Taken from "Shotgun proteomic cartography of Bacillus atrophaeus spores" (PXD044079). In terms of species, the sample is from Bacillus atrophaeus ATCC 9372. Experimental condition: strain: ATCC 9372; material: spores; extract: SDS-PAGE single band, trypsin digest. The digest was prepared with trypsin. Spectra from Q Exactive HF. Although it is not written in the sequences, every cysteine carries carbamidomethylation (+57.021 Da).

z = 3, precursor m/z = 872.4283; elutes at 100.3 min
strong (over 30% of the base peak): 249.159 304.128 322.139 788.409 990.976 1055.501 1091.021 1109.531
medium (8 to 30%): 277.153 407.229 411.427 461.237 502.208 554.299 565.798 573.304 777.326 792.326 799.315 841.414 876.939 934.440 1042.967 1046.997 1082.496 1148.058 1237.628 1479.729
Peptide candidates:
* ASYIAELDASDIEKGTYPHYMLK | 90%
Elemental formula: C118H179N27O38S
Calculated mass: 2614.2625 Da
Share of listed intensity explained: 78%
Backbone bonds with an ion: 11 of 22
Protein: Glutamine--fructose-6-phosphate aminotransferase [isomerizing] (glmS, A0ABM5M438)
Location: 232-254
Precursor neutral mass: 2614.263 Da
Stretches of unproven order: A1-Y3, L7-D8, S10-D11, I12-E13, G15-Y17, P18-H19, Y20-K23
Annotation: y4 = 554.299; y6 = 788.409; y9 = 1109.531; y10 = 1237.628; y12 = 1479.729; y14(2+) = 841.414; y15(2+) = 876.939; y17(2+) = 990.976; y18(2+) = 1055.501; y19(2+) = 1091.021; b3 = 322.139; b9 = 934.440; y18-NH3(2+) = 1046.997; y19-NH3(2+) = 1082.496; b3-H2O = 304.128; int YI-CO = 249.159; int YI = 277.153